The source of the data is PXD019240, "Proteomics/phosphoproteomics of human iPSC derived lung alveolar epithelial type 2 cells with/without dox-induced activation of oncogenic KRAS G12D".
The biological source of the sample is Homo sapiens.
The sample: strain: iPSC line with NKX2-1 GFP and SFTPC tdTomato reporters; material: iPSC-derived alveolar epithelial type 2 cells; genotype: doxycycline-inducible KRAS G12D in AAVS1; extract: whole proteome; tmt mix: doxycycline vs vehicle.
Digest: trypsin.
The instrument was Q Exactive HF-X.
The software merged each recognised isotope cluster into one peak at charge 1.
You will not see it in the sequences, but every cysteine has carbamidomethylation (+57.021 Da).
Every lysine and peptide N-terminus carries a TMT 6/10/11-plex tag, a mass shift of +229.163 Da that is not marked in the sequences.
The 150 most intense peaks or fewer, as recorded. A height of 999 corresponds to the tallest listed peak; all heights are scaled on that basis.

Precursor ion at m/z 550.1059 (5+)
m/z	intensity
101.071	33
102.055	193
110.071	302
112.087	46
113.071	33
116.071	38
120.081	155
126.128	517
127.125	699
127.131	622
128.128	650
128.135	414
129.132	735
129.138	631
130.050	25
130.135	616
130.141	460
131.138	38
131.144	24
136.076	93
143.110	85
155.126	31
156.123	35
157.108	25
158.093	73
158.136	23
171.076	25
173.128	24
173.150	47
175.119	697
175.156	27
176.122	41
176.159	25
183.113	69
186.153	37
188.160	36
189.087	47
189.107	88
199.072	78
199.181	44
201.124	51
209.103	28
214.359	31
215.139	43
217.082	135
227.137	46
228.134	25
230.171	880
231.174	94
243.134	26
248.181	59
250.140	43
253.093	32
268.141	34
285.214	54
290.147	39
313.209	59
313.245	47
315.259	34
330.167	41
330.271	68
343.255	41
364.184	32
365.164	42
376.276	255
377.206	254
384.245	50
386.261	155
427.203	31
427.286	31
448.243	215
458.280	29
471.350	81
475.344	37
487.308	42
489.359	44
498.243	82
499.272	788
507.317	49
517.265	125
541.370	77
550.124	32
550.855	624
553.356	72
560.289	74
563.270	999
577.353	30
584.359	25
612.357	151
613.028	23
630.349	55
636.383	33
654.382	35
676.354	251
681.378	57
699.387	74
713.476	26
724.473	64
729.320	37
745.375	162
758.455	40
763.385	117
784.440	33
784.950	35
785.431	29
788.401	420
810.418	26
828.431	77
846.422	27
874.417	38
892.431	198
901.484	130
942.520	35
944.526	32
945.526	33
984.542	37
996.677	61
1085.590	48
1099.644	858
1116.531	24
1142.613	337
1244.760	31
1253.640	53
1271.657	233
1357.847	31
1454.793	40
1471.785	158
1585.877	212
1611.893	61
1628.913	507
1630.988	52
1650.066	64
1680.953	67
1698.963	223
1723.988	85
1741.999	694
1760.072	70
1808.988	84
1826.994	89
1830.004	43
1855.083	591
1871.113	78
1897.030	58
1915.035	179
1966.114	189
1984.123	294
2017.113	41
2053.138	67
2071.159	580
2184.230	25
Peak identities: 175.119 (y1 +R), 290.147 (y2 +D), 427.203 (y3 +H), 498.243 (y4 +A), 984.542 (y6 +KE), 1085.590 (y7 +T), 1142.613 (y8 +G), 1271.657 (y9 +E), 1628.913 (y10 +K), 1741.999 (y11 +L), 1855.083 (y12 +L), 1984.123 (y13 +E), 2071.159 (y14 +S), 2184.230 (y15 +L), 377.206 (b1 +M[+15.9949]), 448.243 (b2 +A), 563.270 (b3 +D), 676.354 (b4 +L), 763.385 (b5 +S), 892.431 (b6 +E), 157.108 (y1-H2O), 158.093 (y1-NH3), 1253.640 (y9-H2O), 1611.893 (y10-NH3), 1723.988 (y11-H2O), 1966.114 (y13-H2O), 2053.138 (y14-H2O), 384.245 (b2-CH4SO), 499.272 (b3-CH4SO), 612.357 (b4-CH4SO), 699.387 (b5-CH4SO), 745.375 (b5-H2O), 828.431 (b6-CH4SO), 874.417 (b6-H2O), 1698.963 (b12-CH4SO), 173.128 (internal LS-CO), 183.113 (internal LS-H2O), 189.087 (internal SE-CO), 199.072 (internal SE-H2O), 201.124 (internal LS), 209.103 (internal AH), 215.139 (internal EL-CO), 217.082 (internal SE), 243.134 (internal EL), 253.093 (internal HD), 330.167 (internal LSE), 471.350 (internal LK), 487.308 (internal KE), 713.476 (internal ELLK), 102.055 (Imm-E), 110.071 (Imm-H), 112.087 (Imm-R-NH3), 230.171 (whole tag), 126.128 (reporter), 127.125 (reporter), 127.131 (reporter), 128.128 (reporter), 128.135 (reporter), 129.132 (reporter), 129.138 (reporter), 130.135 (reporter), 130.141 (reporter), 131.138 (reporter), 131.144 (reporter), 176.122 (y1 isotope), 231.174 (whole tag isotope)
Top candidate: M[+15.9949]ADLSELLKEGTKEAHDR
Match confidence: 99%
Alternative assignments: none
PTMs: oxidation on M1 | Elemental formula: C109[13C]12H203N28[15N]3O38S | Theoretical neutral mass: 2745.4940 Da | Intensity explained: 71% | Bonds covered: 16 of 17 | Protein: Heme oxygenase 2 (HMOX2, P30519) | Protein positions: 30-47 | Observed mass: 2745.493 Da